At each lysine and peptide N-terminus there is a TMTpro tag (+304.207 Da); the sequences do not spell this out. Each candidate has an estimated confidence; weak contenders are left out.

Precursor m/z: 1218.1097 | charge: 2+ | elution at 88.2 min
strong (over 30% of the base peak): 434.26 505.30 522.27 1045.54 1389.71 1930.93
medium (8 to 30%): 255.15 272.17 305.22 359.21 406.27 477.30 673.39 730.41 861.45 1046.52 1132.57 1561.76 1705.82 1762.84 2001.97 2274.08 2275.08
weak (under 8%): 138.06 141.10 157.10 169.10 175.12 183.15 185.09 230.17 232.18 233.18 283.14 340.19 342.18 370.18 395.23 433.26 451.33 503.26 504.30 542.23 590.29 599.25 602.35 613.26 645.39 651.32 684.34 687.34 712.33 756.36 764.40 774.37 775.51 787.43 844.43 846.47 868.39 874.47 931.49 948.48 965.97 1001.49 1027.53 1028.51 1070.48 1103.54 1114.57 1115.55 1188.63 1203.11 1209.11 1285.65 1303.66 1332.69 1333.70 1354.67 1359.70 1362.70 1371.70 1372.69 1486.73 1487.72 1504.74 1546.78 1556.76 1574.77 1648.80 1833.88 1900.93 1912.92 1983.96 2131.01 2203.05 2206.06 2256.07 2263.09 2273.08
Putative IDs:
#1 EAPAGGSGDGLSSPSPLEYSPR (highly likely)
Modified residues: only the fixed ones | Intensity explained: 85% | Cleavages seen: 20 of 21 | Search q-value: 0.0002 | Protein's organism: Mus musculus | Precursor neutral mass: 2434.205 Da
Peaks accounted for: int. AP-CO 141.10, int. SP-CO 157.10, int. AP 169.10, y1 175.12, int. SP 185.09, y2-NH3 255.15, y2 272.17, int. PAGG 283.14, intact tag 305.22, int. PLE 340.19, y3-NH3 342.18, y3 359.21, int. PAGGS 370.18, int. PSPL 395.23, a1 406.27, b1 434.26, a2 477.30, int. PLEY 503.26, b2 505.30, y4 522.27, int. PLEYS 590.29, b3 602.35, a4 645.39, y5 651.32, b4 673.39, int. PSPLEY 687.34, b5 730.41, y6 764.40, b6 787.43, y7-NH3 844.43, a7 846.47, y7 861.45, b7 874.47, b8 931.49, y8 948.48, y20++ 965.97, y21++ 1001.49, y9-H2O 1027.53, b9-H2O 1028.51, y9 1045.54, b9 1046.52, b10 1103.54, y10-H2O 1114.57, y10-NH3 1115.55, y10 1132.57, parent-H2O++ 1209.11, b12-H2O 1285.65, b12 1303.66, y12 1332.69, y12 M+1 1333.70, y13-H2O 1371.70, b13-H2O 1372.69, y13 1389.71, y14-H2O 1486.73, y14 1504.74, a15 1546.78, b15-H2O 1556.76, y15 1561.76, b15 1574.77, y16 1648.80, y17 1705.82, y18 1762.84, y19 1833.88, y20-H2O 1912.92, y20 1930.93, y21-H2O 1983.96, y21 2001.97

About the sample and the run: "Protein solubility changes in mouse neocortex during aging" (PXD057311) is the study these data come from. The sample derives from Mus musculus. Neocortex tissue fractions run on short gels, in-gel trypsin digestion, TMT 18-plex labelling, pooling, basic pH reverse phase fractionation, nano C18 LC-MS/MS (90 min gradient) in data-dependent HCD mode on an Orbitrap. The sample: run type: fraction series; material: neocortex; fraction: basic pH fraction 42. Digestion was done with trypsin. Acquisition details: instrument Orbitrap Exploris 480, fragmentation HCD.